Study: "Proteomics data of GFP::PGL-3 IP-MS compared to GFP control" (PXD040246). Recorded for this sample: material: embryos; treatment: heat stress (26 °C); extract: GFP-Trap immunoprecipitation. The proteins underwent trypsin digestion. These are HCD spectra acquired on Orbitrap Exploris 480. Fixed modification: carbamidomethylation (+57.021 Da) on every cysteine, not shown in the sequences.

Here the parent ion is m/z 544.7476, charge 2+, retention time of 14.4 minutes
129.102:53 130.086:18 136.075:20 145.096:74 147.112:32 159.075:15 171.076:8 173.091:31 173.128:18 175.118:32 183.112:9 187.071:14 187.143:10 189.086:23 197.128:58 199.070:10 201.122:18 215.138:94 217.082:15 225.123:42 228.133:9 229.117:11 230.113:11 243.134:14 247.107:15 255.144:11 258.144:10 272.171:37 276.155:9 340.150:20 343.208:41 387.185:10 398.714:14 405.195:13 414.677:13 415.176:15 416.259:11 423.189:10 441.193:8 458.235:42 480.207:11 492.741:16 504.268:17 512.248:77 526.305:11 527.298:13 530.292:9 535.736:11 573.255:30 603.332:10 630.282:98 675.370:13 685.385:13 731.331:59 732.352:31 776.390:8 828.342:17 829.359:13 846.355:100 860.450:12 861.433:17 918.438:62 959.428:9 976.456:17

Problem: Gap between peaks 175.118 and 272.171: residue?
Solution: The observed gap, 97.053, agrees with the residue mass of proline (P), 97.053.

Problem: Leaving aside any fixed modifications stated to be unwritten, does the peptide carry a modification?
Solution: No, none.

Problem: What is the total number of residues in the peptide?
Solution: Number of residues: 10.

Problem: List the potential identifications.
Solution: ELDTGDDAPR, near certain, 99%

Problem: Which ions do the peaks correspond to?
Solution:
mz,ion
175.118,y1
272.171,y2
343.208,y3
458.235,y4
573.255,y5
630.282,y6
731.331,y7
846.355,y8
959.428,y9
243.134,b2
255.144,y2-NH3
828.342,y8-H2O
414.677,y8-H2O^2
225.123,b2-H2O
340.150,b3-H2O
441.193,b4-H2O
215.138,a2
535.736,precursor-H2O^2
159.075,int TG
187.071,int DA
189.086,int DT-CO
199.070,int DT-H2O
201.122,int LD-CO
217.082,int DT
229.117,int LD
387.185,int LDTG

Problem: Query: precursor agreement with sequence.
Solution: Theory gives m/z 544.7464; the error is then +2.3 ppm.

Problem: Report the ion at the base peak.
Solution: m/z 846.355: y8, the last 8 residues (DTGDDAPR), charge 1+.